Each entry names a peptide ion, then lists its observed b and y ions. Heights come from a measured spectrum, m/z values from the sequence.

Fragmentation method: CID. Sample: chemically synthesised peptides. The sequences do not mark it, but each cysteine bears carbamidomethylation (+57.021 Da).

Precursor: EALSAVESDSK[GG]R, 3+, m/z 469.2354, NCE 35
m/z 201.087, intensità 40 [b2]
m/z 252.648, intensità 10 [y3^2]
m/z 310.162, intensità 20 [y4^2]
m/z 353.678, intensità 80 [y5^2]
m/z 417.257, intensità 10 [y2]
m/z 418.199, intensità 420 [y6^2]
m/z 503.252, intensità 580 [y8^2]
m/z 504.289, intensità 230 [y3]
m/z 546.768, intensità 1000 [y9^2]
m/z 603.310, intensità 130 [y10^2]
m/z 619.316, intensità 20 [y4]
m/z 706.348, intensità 130 [y5]
m/z 835.390, intensità 10 [y6]

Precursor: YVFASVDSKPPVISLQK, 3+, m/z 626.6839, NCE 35
m/z 263.139, intensità 60 [b2]
m/z 410.207, intensità 20 [b3]
m/z 441.276, intensità 70 [y8^2]
m/z 481.245, intensità 20 [b4]
m/z 548.840, intensità 40 [y10^2]
m/z 588.372, intensità 10 [y5]
m/z 606.353, intensità 70 [y11^2]
m/z 655.888, intensità 30 [y12^2]
m/z 699.404, intensità 140 [y13^2]
m/z 734.922, intensità 130 [y14^2]
m/z 782.372, intensità 10 [b7]
m/z 784.493, intensità 20 [y7]
m/z 808.456, intensità 1000 [y15^2]
m/z 857.991, intensità 20 [y16^2]
m/z 881.545, intensità 30 [y8]
m/z 997.499, intensità 20 [b9]

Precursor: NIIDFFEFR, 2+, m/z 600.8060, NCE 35
m/z 228.134, intensità 220 [b2]
m/z 322.187, intensità 90 [y2]
m/z 341.218, intensità 150 [b3]
m/z 451.230, intensità 70 [y3]
m/z 456.245, intensità 50 [b4]
m/z 487.243, intensità 30 [y7^2]
m/z 543.785, intensità 30 [y8^2]
m/z 745.367, intensità 110 [y5]
m/z 750.382, intensità 30 [b6]
m/z 860.394, intensità 440 [y6]
m/z 879.425, intensità 30 [b7]
m/z 973.478, intensità 1000 [y7]
m/z 1026.493, intensità 10 [b8]

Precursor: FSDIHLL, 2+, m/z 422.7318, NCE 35
m/z 132.102, intensità 20 [y1]
m/z 235.108, intensità 390 [b2]
m/z 245.186, intensità 90 [y2]
m/z 300.642, intensità 20 [b5^2]
m/z 349.198, intensità 30 [y6^2]
m/z 350.135, intensità 80 [b3]
m/z 357.184, intensità 100 [b6^2]
m/z 382.245, intensità 90 [y3]
m/z 463.219, intensità 20 [b4]
m/z 495.329, intensità 140 [y4]
m/z 600.278, intensità 120 [b5]
m/z 610.356, intensità 1000 [y5]
m/z 697.388, intensità 490 [y6]
m/z 713.362, intensità 100 [b6]